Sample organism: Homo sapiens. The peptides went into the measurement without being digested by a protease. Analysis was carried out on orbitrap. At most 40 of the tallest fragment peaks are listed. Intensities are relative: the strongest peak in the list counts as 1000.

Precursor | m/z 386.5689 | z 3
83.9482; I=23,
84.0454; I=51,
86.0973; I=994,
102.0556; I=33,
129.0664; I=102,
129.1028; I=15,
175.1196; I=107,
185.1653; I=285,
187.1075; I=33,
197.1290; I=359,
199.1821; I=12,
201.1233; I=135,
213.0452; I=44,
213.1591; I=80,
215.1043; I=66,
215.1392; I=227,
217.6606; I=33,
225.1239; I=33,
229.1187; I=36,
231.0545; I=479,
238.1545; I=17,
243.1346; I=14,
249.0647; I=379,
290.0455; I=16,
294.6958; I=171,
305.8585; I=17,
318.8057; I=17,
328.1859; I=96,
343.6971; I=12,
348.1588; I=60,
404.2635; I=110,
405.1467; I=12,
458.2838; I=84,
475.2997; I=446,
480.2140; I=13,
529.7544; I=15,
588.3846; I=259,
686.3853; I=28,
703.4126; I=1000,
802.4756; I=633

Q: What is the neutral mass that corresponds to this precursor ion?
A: 1156.685 Da, from (m/z − 1.00728) × 3.

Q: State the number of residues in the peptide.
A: Residue count: 10.

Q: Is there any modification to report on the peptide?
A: No reportable modification.

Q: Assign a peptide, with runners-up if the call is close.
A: EIIVDIATKR, 0.99

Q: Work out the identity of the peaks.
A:
immonium E-H2O: 84.05
immonium L/I: 86.10
a1: 102.06
y1: 175.12
int(IV-CO): 185.17
int(VD-CO): 187.11
int(DI-CO): 201.12
int(IV): 213.16
int(VD): 215.10
a2: 215.14
b2-H2O: 225.12
int(DI): 229.12
y4++: 238.15
b2: 243.13
y5++: 294.70
y8+++: 305.86
int(IVD): 328.19
y6-NH3++: 343.70
y3: 404.26
y8++: 458.28
y4: 475.30
y5: 588.38
y6-NH3: 686.39
y6: 703.41
y7: 802.48